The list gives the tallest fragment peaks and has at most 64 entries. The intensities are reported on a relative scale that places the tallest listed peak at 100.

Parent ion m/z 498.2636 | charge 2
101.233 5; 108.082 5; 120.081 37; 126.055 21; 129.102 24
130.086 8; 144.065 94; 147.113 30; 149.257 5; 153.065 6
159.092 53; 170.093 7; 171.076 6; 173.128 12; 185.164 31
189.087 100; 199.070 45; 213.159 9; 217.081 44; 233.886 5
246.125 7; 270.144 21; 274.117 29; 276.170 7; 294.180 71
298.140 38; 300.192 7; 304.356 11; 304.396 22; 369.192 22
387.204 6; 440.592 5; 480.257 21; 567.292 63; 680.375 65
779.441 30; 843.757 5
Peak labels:
  147.113 y1
  294.180 y2
  480.257 y3
  567.292 y4
  680.375 y5
  779.441 y6
  217.081 b2
  129.102 y1-H2O
  130.086 y1-NH3
  276.170 y2-H2O
  199.070 b2-H2O
  298.140 b3-H2O
  189.087 a2
  185.164 int. VI-CO
  213.159 int. VI
  246.125 int. SW-CO
  274.117 int. SW
  300.192 int. VIS
  369.192 int. ISW-H2O
  387.204 int. ISW
  120.081 imm F
  159.092 imm W
Plausible peptides:
#1 DTVISWFK [0.99]
Formula: C48H70N10O13 | Calculated monoisotopic mass: 994.5124 Da | Explained intensity: 77% | Cleavages seen: 6 of 7 | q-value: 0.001 | Measured neutral mass: 994.513 Da | Order not fixed by the main ion series: D1-T2

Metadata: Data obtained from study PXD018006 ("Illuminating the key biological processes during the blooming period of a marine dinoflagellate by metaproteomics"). Sample from Prorocentrum donghaiense. Sample conditions: material: cells (field phytoplankton); setting: coastal sea, dinoflagellate bloom area; extract: tryptic peptides, high-pH reversed-phase fraction. The peptides result from digestion with trypsin. Spectra were acquired by HCD fragmentation; the instrument was Q Exactive HF.